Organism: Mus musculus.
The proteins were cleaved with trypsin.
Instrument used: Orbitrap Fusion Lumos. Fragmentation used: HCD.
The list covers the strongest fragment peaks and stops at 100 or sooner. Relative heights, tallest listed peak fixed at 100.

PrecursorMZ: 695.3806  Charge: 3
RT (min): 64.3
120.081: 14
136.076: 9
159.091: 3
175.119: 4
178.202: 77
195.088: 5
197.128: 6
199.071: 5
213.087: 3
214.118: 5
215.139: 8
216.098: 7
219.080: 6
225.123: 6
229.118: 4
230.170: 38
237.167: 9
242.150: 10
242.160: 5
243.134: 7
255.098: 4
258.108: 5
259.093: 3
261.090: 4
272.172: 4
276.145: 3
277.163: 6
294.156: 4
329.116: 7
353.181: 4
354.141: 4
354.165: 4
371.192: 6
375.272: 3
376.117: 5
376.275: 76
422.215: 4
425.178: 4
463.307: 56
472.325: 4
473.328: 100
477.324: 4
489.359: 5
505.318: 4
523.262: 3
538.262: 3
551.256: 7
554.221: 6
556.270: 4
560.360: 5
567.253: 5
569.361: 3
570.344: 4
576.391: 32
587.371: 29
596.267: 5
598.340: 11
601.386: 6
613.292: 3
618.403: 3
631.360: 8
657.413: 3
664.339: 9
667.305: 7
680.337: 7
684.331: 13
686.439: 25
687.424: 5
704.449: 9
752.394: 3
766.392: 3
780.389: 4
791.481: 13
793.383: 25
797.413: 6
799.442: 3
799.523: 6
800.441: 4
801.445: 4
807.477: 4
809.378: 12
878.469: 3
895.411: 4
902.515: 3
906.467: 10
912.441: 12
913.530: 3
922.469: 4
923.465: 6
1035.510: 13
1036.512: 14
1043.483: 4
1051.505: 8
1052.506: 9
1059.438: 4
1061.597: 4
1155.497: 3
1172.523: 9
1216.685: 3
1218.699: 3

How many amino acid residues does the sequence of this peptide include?
16 residues in total.

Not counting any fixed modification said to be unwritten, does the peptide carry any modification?
Yes, it is modified: a TMT 6/10/11-plex tag on K16.

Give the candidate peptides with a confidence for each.
LQEQNAIDMEIIVNPK[+229.1629] (99%)

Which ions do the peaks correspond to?
| m/z | ion |
|---|---|
| 225.123 | b2-NH3 |
| 230.170 | intact tag |
| 237.167 | y2++ |
| 242.150 | b2 |
| 353.181 | b3-H2O |
| 354.165 | b3-NH3 |
| 371.192 | b3 |
| 376.117 | internal DME |
| 376.275 | y1 |
| 473.328 | y2 |
| 569.361 | y3-H2O |
| 570.344 | y3-NH3 |
| 587.371 | y3 |
| 596.267 | b5-NH3 |
| 613.292 | b5 |
| 667.305 | b6-NH3 |
| 684.331 | b6 |
| 686.439 | y4 |
| 780.389 | b7-NH3 |
| 797.413 | b7 |
| 799.523 | y5 |
| 895.411 | b8-NH3 |
| 912.441 | b8 |
| 1043.483 | b9 |
| 1155.497 | b10-NH3 |
| 1172.523 | b10 |

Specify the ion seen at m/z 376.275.
The peak at m/z 376.275 is y1: the last residue (K), charge 1+.

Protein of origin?
UTP--glucose-1-phosphate uridylyltransferase (Ugp2, Q91ZJ5), residues 342 to 357.